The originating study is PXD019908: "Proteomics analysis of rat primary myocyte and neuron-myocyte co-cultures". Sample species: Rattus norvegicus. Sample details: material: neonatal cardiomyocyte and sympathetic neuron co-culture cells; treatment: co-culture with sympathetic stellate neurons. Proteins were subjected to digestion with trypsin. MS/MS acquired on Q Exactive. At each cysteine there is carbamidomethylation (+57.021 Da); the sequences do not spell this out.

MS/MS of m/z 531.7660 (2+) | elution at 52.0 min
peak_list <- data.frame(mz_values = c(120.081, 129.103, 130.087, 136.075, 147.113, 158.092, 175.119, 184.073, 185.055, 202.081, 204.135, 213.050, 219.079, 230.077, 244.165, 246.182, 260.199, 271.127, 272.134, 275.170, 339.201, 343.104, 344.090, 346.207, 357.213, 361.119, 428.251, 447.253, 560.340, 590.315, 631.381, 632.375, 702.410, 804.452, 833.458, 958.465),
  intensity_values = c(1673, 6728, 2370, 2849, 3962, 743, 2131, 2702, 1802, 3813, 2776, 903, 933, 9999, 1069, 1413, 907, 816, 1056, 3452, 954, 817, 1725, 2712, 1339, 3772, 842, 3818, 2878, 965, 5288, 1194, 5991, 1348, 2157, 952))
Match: NDMAALTAAGK (confidence 99%)
Formula: C43H75N13O16S
Theoretical neutral mass: 1061.5175 Da
Error: -0.1 ppm
Matched intensity: 73%
Backbone bonds with an ion: 9 of 10
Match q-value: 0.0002
Precursor neutral mass: 1061.517 Da
Residues the ladder does not order: N1-D2
Fragment annotation:
y1+ 147.113
y2+ 204.135
y3+ 275.170
y4+ 346.207
y5+ 447.253
y6+ 560.340
y7+ 631.381
y8+ 702.410
y9+ 833.458
b2+ 230.077
b3+ 361.119
y1-H2O+ 129.103
y1-NH3+ 130.087
b2-NH3+ 213.050
b3-H2O+ 343.104
b3-NH3+ 344.090
a2+ 202.081
int AALT 357.213